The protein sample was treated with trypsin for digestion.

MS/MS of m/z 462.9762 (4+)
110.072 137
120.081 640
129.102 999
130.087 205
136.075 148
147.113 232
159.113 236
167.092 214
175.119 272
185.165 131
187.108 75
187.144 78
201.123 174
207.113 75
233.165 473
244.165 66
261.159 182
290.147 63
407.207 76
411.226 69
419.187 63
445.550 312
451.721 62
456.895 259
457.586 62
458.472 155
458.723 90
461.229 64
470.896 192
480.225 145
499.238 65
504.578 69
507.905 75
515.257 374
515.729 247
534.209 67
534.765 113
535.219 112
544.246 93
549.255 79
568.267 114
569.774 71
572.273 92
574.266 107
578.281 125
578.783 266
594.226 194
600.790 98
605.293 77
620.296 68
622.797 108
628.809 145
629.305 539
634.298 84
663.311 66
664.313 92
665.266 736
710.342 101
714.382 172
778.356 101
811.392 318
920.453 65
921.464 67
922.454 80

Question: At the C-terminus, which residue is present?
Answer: K (lysine).

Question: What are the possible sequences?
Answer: SVGRDDREDITH[+57.0215]TYK - good, 85% or something else - speculative, 15%

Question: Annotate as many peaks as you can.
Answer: 147.113 -> y1 +K, 411.226 -> y3 +TY, 407.207 -> y9(3+), 445.550 -> y10(3+) +D, 187.108 -> b2 +SV, 515.257 -> b5 +GRD, 515.729 -> b9(2+), 572.273 -> b10(2+) +I, 622.797 -> b11(2+) +T, 480.225 -> b12(3+) +H[+57.0215], 568.267 -> b14(3+) +TY, 129.102 -> y1-H2O, 130.087 -> y1-NH3, 159.113 -> a2, 458.472 -> precursor-H2O(4+), 458.723 -> precursor-NH3(4+), 110.072 -> immonium H, 136.075 -> immonium Y

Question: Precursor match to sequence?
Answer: Theoretical m/z 462.9763; mass error -0.3 ppm.

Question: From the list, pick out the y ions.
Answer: y1, y3, y9 and y10.

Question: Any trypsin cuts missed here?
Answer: Missed sites: 2, after R4 and R7.